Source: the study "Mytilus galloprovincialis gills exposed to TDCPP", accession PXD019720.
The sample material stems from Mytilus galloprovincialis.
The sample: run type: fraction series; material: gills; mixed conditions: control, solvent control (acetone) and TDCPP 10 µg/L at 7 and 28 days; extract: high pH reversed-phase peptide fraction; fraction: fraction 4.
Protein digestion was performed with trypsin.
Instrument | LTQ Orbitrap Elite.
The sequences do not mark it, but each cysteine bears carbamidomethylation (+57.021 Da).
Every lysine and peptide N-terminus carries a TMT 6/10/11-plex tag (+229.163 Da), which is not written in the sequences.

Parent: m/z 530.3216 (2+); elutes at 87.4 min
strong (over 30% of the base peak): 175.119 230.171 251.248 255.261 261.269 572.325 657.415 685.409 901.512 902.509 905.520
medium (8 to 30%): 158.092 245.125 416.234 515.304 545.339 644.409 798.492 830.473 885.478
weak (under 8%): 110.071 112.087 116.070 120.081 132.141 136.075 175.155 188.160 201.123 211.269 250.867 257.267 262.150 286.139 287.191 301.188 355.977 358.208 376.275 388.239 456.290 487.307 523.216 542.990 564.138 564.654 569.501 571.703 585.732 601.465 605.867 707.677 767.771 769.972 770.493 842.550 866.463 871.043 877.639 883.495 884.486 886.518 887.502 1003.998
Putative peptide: GEVGLLSR
Match confidence: 0.99
Chemical formula: C43[13C]4H83N12[15N]O14; Calculated monoisotopic mass: 1058.6287 Da; Backbone bonds with an ion: 7 of 7; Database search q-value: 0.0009; Observed mass: 1058.629 Da
Fragment annotation: 175.119: y1; 262.150: y2; 545.339: y5; 644.409: y6; 287.191: b1; 416.234: b2; 515.304: b3; 572.325: b4; 685.409: b5; 798.492: b6; 158.092: y1-NH3; 245.125: y2-NH3; 358.208: y3-NH3; 388.239: a2; 487.307: a3; 657.415: a5; 770.493: a6; 286.139: int(EVG); 112.087: immonium R-NH3; 230.171: whole tag